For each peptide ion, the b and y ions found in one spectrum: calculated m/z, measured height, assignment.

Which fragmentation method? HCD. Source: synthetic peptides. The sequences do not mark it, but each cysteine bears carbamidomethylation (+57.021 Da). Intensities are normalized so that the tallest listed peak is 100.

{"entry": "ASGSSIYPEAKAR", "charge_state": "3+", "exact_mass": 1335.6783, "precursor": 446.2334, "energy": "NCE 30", "ms2": [[159.076, 21, "b2"], [175.119, 12, "y1"], [216.098, 3, "b3"], [223.148, 2, "y4++"], [246.156, 3, "y2"], [303.130, 1, "b4"], [336.195, 37, "y6++"], [374.251, 3, "y3"], [390.162, 1, "b5"], [417.727, 33, "y7++"], [445.288, 10, "y4"], [474.269, 5, "y8++"], [517.785, 12, "y9++"], [546.272, 1, "b11++"], [561.301, 7, "y10++"], [574.331, 7, "y5"], [589.812, 12, "y11++"], [633.328, 7, "y12++"], [671.383, 100, "y6"], [834.447, 40, "y7"], [947.531, 5, "y8"], [1034.563, 1, "y9"]]}

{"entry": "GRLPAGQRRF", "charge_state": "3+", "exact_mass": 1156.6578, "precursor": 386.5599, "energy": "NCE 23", "ms2": [[212.637, 6, "b4++"], [214.130, 13, "b2"], [248.156, 11, "b5++"], [276.666, 18, "b6++"], [327.214, 47, "b3"], [416.233, 60, "y7++"], [472.775, 100, "y8++"], [495.304, 24, "b5"], [552.325, 8, "b6"]]}

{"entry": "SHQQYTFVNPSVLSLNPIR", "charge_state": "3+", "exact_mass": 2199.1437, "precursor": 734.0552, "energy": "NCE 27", "ms2": [[175.119, 17, "y1"], [225.098, 4, "b2"], [385.256, 26, "y3"], [446.701, 12, "b7++"], [481.215, 9, "b4"], [496.235, 10, "b8++"], [499.299, 38, "y4"], [548.330, 43, "y10++"], [553.257, 16, "b9++"], [605.351, 8, "y11++"], [612.383, 34, "y5"], [644.279, 11, "b5"], [645.299, 14, "b11++"], [699.415, 100, "y6"], [745.326, 29, "b6"], [812.499, 93, "y7"], [892.395, 39, "b7"], [911.567, 38, "y8"], [991.463, 45, "b8"], [1095.652, 60, "y10"], [1105.506, 56, "b9"], [1209.695, 15, "y11"], [1388.659, 6, "b12"]]}

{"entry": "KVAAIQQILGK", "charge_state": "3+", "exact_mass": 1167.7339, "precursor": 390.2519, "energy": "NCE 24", "ms2": [[147.113, 7, "y1"], [159.113, 1, "y3++"], [204.134, 37, "y2"], [215.655, 2, "y4++"], [228.171, 10, "b2"], [242.168, 1, "b5++"], [279.684, 2, "y5++"], [299.208, 7, "b3"], [306.197, 15, "b6++"], [317.218, 52, "y3"], [343.713, 5, "y6++"], [370.245, 100, "b4"], [400.255, 2, "y7++"], [426.769, 1, "b8++"], [430.302, 41, "y4"], [471.293, 1, "y9++"], [483.329, 74, "b5"], [558.361, 57, "y5"], [611.388, 18, "b6"], [686.420, 19, "y6"], [739.446, 17, "b7"], [799.504, 1, "y7"], [852.530, 3, "b8"]]}

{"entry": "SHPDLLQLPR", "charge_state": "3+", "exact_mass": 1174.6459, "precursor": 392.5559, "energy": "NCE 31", "ms2": [[136.589, 6, "y2++"], [175.119, 44, "y1"], [225.098, 85, "b2"], [272.172, 69, "y2"], [385.256, 54, "y3"], [437.178, 52, "b4"], [513.314, 100, "y4"], [550.262, 85, "b5"], [626.398, 6, "y5"], [663.346, 15, "b6"], [791.405, 4, "b7"]]}

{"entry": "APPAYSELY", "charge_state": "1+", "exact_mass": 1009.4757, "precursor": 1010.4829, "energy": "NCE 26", "ms2": [[169.097, 14, "b2"], [182.081, 1, "y1"], [266.150, 18, "b3"], [295.165, 1, "y2"], [337.187, 20, "b4"], [424.208, 1, "y3"], [500.250, 47, "b5"], [511.240, 1, "y4"], [587.282, 18, "b6"], [674.303, 5, "y5"], [716.325, 46, "b7"], [829.409, 100, "b8"], [842.393, 22, "y7"], [939.446, 40, "y8"]]}

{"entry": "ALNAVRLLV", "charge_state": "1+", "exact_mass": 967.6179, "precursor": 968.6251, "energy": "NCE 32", "ms2": [[185.128, 10, "b2"], [299.171, 55, "b3"], [370.208, 86, "b4"], [469.277, 35, "b5"], [500.355, 22, "y4"], [625.378, 100, "b6"], [670.461, 17, "y6"], [738.462, 28, "b7"], [851.546, 48, "b8"]]}